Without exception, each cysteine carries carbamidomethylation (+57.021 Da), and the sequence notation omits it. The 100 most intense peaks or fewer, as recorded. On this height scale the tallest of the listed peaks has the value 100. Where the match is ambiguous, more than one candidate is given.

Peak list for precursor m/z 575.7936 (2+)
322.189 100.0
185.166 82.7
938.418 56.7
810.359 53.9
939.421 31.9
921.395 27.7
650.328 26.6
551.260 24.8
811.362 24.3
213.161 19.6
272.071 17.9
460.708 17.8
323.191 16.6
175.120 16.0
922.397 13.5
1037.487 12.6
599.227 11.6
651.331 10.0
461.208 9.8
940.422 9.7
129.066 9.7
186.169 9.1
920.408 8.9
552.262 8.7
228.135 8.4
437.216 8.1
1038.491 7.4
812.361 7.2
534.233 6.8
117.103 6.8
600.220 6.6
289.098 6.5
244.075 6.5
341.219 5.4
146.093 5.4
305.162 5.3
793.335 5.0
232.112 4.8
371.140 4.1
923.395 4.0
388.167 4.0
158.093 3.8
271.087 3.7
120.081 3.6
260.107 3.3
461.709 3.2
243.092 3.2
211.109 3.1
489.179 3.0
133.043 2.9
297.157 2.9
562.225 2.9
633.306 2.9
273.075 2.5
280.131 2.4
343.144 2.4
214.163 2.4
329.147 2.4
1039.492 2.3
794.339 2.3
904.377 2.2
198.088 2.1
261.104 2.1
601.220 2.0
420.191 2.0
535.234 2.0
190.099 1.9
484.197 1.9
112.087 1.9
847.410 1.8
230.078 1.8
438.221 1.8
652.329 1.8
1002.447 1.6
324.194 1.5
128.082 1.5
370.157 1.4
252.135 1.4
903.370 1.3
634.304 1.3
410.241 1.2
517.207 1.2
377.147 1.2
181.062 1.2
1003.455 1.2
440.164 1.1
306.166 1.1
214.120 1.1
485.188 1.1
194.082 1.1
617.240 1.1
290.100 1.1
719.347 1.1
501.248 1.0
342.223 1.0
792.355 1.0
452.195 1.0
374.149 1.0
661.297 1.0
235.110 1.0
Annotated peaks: y1 at 175.120 | y2 at 322.189 | y3 at 437.216 | y4 at 551.260 | y5 at 650.328 | y6 at 810.359 | y7 at 938.418 | y8 at 1037.487 | b2 at 213.161 | b3 at 341.219 | b4 at 501.248 | y1-NH3 at 158.093 | y2-NH3 at 305.162 | y3-NH3 at 420.191 | y4-NH3 at 534.233 | y5-NH3 at 633.306 | y6-H2O at 792.355 | y6-NH3 at 793.335 | y7-H2O at 920.408 | y7-NH3 at 921.395 | y7-H2O++ at 460.708 | a2 at 185.166 | internal-VN at 214.120 | internal-VQ at 228.135 | internal-ND at 230.078 | internal-CV-CO at 232.112 | internal-CV at 260.107 | internal-QC-CO at 261.104 | internal-QC at 289.098 | internal-VND at 329.147 | internal-CVN at 374.149 | internal-NDF at 377.147 | internal-VQC at 388.167 | internal-CVND at 489.179 | imm(R-NH3) at 112.087 | imm(F) at 120.081 | imm(C(cam)) at 133.043 | a2 isotope at 186.169 | b2 isotope at 214.163 | internal-QC isotope at 290.100 | y2-NH3 isotope at 306.166 | y2 isotope at 323.191 | y2 2nd isotope at 324.194 | b3 isotope at 342.223 | y3 isotope at 438.221 | y7-H2O++ isotope at 461.208 | y7-H2O++ 2nd isotope at 461.709 | y4-NH3 isotope at 535.234 | y4 isotope at 552.262 | y5-NH3 isotope at 634.304 | y5 isotope at 651.331 | y5 2nd isotope at 652.329 | y6-NH3 isotope at 794.339 | y6 isotope at 811.362 | y6 2nd isotope at 812.361 | y7-NH3 isotope at 922.397 | y7-NH3 2nd isotope at 923.395 | y7 isotope at 939.421 | y7 2nd isotope at 940.422 | y8 isotope at 1038.491 | y8 2nd isotope at 1039.492
Best match: IVQCVNDFR
ID confidence: 0.90
Explained intensity: 85%; Bond coverage: 8 of 8; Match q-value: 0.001; From protein: Triacylglycerol hydrolase DDHD2 (DDHD2, O94830); Location: 234-242; Species: Homo sapiens; Cleavage: one end was not made by the enzyme

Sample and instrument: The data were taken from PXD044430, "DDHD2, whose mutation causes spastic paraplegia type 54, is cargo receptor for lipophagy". Taxonomy: Homo sapiens. Recorded for this sample: strain: 293T; material: cell lysate; genotype: FLAG-DDHD2 overexpression; treatment: oleic acid; extract: anti-FLAG immunoprecipitation. The proteins had been digested by trypsin. Instrument and fragmentation method: Orbitrap Fusion Lumos, HCD.